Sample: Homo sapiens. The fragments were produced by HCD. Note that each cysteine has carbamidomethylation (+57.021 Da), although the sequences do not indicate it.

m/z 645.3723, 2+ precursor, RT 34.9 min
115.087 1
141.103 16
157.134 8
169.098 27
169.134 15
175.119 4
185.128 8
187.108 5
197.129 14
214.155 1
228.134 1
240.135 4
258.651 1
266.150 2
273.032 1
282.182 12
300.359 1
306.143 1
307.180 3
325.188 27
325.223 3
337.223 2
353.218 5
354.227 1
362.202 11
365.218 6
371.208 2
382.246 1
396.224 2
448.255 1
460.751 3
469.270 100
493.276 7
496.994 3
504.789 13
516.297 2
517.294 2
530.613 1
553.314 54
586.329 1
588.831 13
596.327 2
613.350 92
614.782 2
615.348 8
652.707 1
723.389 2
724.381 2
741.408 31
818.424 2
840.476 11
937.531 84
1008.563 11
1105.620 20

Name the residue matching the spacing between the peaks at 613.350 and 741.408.
The two peaks differ by 128.058; this matches glutamine (Q), residue mass 128.059.

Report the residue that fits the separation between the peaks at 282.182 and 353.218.
The residue mass of alanine (A) is 71.037, which matches the gap of 71.036.

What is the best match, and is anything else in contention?
IAPAPVQPPMIR [99%]

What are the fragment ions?
141.103 [int. AP-28] | 157.134 [a(2)] | 169.098 [int. AP] | 169.134 [int. PV-28] | 175.119 [y(1)] | 185.128 [b(2)] | 197.129 [int. PV] | 228.134 [int. VQ] | 240.135 [int. APA] | 266.150 [int. PAP] | 282.182 [b(3)] | 325.188 [int. PVQ] | 325.223 [a(4)] | 353.218 [b(4)] | 365.218 [int. PAPV] | 371.208 [y(6)^2+] | 396.224 [int. APVQ] | 460.751 [y(8)-17^2+] | 469.270 [y(8)^2+] | 493.276 [int. PAPVQ] | 504.789 [y(9)^2+] | 516.297 [y(4)] | 553.314 [y(10)^2+] | 588.831 [y(11)^2+] | 596.327 [y(5)-17] | 613.350 [y(5)] | 724.381 [y(6)-17] | 741.408 [y(6)] | 840.476 [y(7)] | 937.531 [y(8)] | 1008.563 [y(9)] | 1105.620 [y(10)]

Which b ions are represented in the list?
b2, b3 and b4.